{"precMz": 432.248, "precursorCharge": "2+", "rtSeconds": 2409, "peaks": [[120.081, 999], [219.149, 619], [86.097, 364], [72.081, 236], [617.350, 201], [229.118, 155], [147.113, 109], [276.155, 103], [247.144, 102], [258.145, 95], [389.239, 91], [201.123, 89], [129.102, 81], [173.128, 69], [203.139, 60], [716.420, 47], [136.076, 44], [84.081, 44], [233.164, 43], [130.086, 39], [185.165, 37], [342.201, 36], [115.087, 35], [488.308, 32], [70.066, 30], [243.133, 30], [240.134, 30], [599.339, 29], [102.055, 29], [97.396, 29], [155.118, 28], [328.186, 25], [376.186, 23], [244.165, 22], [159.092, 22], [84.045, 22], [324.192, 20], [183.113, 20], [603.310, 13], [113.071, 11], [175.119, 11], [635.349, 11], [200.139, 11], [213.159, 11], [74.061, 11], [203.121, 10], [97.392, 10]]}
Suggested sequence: FVEVIEK (very high)
Backbone bonds with an ion: 6 of 6
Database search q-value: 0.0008
Protein match: Proteasome subunit alpha type (PLOB_00040944, A0ABN8PAV7)
Position in protein: 231-237
Taxon: Porites lobata
Precursor neutral mass: 862.481 Da
Stretches of unproven order: none
What each peak is:
| m/z | ion |
|---|---|
| 147.113 | y_1 |
| 276.155 | y_2 |
| 389.239 | y_3 |
| 488.308 | y_4 |
| 617.350 | y_5 |
| 716.420 | y_6 |
| 247.144 | b_2 |
| 376.186 | b_3 |
| 129.102 | y_1-H2O |
| 130.086 | y_1-NH3 |
| 258.145 | y_2-H2O |
| 599.339 | y_5-H2O |
| 219.149 | a_2 |
| 185.165 | int VI-CO |
| 201.123 | int VE-CO |
| 213.159 | int VI |
| 229.118 | int VE |
| 243.133 | int IE |
| 324.192 | int EVI-H2O |
| 328.186 | int VEV |
| 342.201 | int EVI |
| 72.081 | imm V |
| 84.045 | imm E-H2O |
| 84.081 | imm K-NH3 |
| 86.097 | imm L/I |
| 102.055 | imm E |
| 120.081 | imm F |

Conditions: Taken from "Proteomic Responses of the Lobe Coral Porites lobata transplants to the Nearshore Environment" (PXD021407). Material from Porites lobata was analysed. Recorded for this sample: material: coral fragment; extract: host S9 post-mitochondrial protein fraction, tryptic digest. The proteins had been digested by trypsin. Recorded with HCD fragmentation (instrument: Q Exactive).